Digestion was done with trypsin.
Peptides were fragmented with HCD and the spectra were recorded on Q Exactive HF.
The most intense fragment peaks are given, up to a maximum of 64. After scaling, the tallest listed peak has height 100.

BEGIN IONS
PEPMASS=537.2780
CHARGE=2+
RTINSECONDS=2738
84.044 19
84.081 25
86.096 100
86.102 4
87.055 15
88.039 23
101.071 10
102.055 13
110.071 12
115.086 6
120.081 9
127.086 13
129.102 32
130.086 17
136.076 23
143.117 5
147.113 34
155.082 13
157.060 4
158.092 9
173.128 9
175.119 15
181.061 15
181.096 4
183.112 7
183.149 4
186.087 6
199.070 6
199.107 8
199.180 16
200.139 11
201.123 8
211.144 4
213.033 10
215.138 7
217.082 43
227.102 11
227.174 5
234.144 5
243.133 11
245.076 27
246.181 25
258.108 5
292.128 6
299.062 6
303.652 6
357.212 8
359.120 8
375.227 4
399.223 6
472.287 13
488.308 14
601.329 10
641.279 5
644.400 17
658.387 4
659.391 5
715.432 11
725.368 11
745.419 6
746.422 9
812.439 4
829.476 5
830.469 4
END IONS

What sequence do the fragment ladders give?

Taking the precursor at m/z 537.2780 with its charge of 2+, we get a neutral mass of 1072.541 Da.

y ions: C-terminus first, starting mass water plus a proton (19.018):
y1 147.113: +128.095 = K
y2 246.181: +99.068 = V
y3 375.227: +129.046 = E
y4 488.308: +113.081 = L/I
y? 644.400: +156.092 = a gap consistent with R, or G + V
y? 715.432: +71.032 = A
y? 829.476: +114.044 = N
Beyond the last y ion, up to the whole peptide (MH+): 244.07 = a gap consistent with D + E, or M(+15.99) + P

b-ion ladder, read starting at the N-terminus, from a single proton (1.007):
b2 245.076: +244.069 = a gap consistent with D + E, or M(+15.99) + P
b3 359.120: +114.044 = N

From these steps alone: [244.069]NA[156.092]LEVK. L stands for leucine or isoleucine, which have the same mass.

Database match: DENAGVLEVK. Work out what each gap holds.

244.069 Da is DE, whose residues add up to 244.070.
156.092 Da is GV, whose residues add up to 156.090.
Peptide mass: 1072.540 Da (calculated).

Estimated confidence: secure
Interpreted peaks:
- 147.113: y(1)
- 246.181: y(2)
- 375.227: y(3)
- 488.308: y(4)
- 644.400: y(6)
- 715.432: y(7)
- 829.476: y(8)
- 245.076: b(2)
- 359.120: b(3)
- 129.102: y(1)-H2O
- 130.086: y(1)-NH3
- 357.212: y(3)-H2O
- 88.039: a(1)
- 217.082: a(2)
- 158.092: int NA-CO
- 186.087: int NA
- 215.138: int LE-CO
- 243.133: int LE
- 399.223: int GVLE
- 84.044: imm E-H2O
- 84.081: imm K-NH3
- 86.096: imm L/I
- 87.055: imm N
- 102.055: imm E